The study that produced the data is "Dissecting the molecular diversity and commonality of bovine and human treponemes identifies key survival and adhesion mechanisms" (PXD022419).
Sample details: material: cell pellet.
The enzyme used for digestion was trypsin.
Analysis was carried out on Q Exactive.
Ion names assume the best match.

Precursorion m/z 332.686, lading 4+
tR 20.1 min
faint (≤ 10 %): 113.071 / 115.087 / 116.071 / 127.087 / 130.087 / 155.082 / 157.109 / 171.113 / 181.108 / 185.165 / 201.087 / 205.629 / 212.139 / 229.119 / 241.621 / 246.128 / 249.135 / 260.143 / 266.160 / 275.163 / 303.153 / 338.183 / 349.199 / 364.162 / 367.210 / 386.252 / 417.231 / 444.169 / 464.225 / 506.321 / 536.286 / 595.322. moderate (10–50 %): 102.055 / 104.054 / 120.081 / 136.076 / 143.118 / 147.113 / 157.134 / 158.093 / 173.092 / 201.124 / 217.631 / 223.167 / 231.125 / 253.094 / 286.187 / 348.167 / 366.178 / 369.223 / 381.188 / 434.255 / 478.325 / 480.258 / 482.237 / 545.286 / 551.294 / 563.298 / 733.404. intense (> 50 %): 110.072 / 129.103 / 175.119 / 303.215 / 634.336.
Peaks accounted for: 175.119 y1+ +R, 303.215 y2+ +K, 434.255 y3+ +M, 217.631 y3++, 563.298 y4+ +E, 634.336 y5+ +A, 733.404 y6+ +V, 367.210 b3+ +TKH, 482.237 b4+ +D, 241.621 b4++, 595.322 b5+ +I, 157.109 y1-H2O+, 158.093 y1-NH3+, 286.187 y2-NH3+, 417.231 y3-NH3+, 545.286 y4-H2O+, 212.139 b2-H2O+, 349.199 b3-H2O+, 464.225 b4-H2O+, 143.118 internal VA-CO, 171.113 internal VA, 173.092 internal AE-CO, 201.087 internal AE, 201.124 internal DI-CO, 229.119 internal DI, 253.094 internal HD, 260.143 internal MK, 266.160 internal KH, 366.178 internal HDI, 381.188 internal KHD, 102.055 imm. E, 104.054 imm. M, 110.072 imm. H
Top candidate: TKHDIVAEMKR
Confidence: high, 99%
PTMs: none
Chemical formula: C56H98N18O17S
Bond coverage: 8 of 10
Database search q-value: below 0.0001
From protein: Flagellar assembly factor FliW (fliW, A0AA87THM8)
Residues whose order the peaks leave open: T1-H3